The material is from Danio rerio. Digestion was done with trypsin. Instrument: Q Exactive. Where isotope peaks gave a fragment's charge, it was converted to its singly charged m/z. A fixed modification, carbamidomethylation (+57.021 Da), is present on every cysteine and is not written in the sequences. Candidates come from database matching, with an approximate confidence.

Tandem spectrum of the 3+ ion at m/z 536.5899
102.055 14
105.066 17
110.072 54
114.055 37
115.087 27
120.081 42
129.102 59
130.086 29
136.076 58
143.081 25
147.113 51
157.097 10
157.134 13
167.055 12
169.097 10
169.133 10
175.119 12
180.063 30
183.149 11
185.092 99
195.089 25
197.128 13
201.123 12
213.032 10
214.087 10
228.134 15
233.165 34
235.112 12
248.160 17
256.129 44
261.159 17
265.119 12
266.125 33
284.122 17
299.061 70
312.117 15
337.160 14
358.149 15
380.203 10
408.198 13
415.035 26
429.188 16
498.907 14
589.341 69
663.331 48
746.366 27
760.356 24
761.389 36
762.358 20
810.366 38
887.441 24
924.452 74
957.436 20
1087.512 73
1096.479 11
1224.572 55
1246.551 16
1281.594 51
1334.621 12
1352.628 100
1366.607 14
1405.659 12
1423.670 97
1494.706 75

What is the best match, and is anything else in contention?
[Acetyl]-AAAAGHYYGDGGRATK
Reliability: 99%
Not ruled out: none close

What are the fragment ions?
{"147.113": "y1+", "248.160": "y2+", "589.341": "y6+", "761.389": "y8+", "924.452": "y9+", "1087.512": "y10+", "1224.572": "y11+", "1281.594": "y12+", "1352.628": "y13+", "1423.670": "y14+", "1494.706": "y15+", "498.907": "y15+++", "114.055": "b1+", "185.092": "b2+", "256.129": "b3+", "129.102": "y1-H2O+", "130.086": "y1-NH3+", "1334.621": "y13-H2O+", "1405.659": "y14-H2O+", "157.097": "a2+", "228.134": "a3+", "115.087": "int AA-CO", "143.081": "int AA", "195.089": "int GH", "266.125": "int AGH", "337.160": "int AAGH", "358.149": "int GHY", "429.188": "int AGHY", "110.072": "immonium H", "136.076": "immonium Y"}